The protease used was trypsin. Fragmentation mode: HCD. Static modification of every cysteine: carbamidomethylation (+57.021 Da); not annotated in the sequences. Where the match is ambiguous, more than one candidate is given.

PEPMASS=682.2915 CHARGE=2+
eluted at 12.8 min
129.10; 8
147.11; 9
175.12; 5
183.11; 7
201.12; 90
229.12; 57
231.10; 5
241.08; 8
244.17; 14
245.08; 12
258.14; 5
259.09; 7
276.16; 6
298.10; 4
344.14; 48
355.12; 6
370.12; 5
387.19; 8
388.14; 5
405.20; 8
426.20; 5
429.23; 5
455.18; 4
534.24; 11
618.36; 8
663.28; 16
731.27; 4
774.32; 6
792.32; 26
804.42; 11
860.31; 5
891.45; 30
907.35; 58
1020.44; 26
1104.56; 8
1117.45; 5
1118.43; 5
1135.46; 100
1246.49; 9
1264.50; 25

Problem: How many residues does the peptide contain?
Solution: Peptide length = 11 residues.

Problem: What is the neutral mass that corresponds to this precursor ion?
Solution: Multiplying (m/z − 1.00728) by 2 gives a neutral mass of 1362.568 Da.

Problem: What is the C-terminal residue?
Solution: The residue is lysine (K).

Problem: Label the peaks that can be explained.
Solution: 147.11 y1, 405.20 y3, 534.24 y4, 663.28 y5, 792.32 y6, 907.35 y7, 1020.44 y8, 1135.46 y9, 1264.50 y10, 229.12 b2, 344.14 b3, 129.10 y1-H2O, 258.14 y2-H2O, 387.19 y3-H2O, 774.32 y6-H2O, 1117.45 y9-H2O, 1118.43 y9-NH3, 1246.49 y10-H2O, 201.12 a2, 231.10 int(EE-CO), 241.08 int(EE-H2O), 245.08 int(ED), 259.09 int(EE), 370.12 int(EEE-H2O), 388.14 int(EEE)

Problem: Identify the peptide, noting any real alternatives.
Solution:
1. VEDLDEEEEEK - confident, 99%

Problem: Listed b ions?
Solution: b2 and b3.